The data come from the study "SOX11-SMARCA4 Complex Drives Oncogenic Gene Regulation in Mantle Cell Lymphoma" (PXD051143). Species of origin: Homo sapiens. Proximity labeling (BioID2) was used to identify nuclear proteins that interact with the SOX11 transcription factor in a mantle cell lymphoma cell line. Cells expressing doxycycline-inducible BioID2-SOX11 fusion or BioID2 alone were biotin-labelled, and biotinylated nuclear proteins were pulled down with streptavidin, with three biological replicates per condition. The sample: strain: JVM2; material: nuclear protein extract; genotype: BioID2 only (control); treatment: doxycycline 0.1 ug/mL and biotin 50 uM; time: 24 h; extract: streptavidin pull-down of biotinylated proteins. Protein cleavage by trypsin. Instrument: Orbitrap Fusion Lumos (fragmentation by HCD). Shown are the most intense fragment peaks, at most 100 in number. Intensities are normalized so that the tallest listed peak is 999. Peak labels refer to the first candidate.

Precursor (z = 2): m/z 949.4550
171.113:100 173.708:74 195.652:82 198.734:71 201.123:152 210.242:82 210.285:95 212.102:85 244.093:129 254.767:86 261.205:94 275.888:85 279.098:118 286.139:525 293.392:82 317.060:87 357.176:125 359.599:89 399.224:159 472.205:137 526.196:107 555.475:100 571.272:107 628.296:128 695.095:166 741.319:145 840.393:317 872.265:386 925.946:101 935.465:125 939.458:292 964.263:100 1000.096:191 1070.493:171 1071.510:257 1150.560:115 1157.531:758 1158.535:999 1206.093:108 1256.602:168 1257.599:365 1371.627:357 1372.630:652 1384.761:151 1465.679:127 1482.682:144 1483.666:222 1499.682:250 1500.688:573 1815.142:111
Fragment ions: y10 13C at 1158.535, y10 at 1157.531, b3 at 286.139, y12 at 1371.627, y7 at 840.393, y8 at 939.458, y13 at 1499.682, y9 at 1070.493, y11 at 1256.602, b4 at 399.224, y2-17 at 201.123, y6 at 741.319, internal-DIQD at 472.205, internal-DIQ at 357.176, b2 at 171.113
Proposed peptide: GIDIQDVSMVVNYDMAK (confidence 99%)
Mods: none
Molecular formula: C81H132N20O28S2
Calculated monoisotopic mass: 1896.8961 Da
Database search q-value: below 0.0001
Protein's organism: Homo sapiens
Neutral mass: 1896.895 Da
Residues the ladder does not order: G1-I2, N12-K17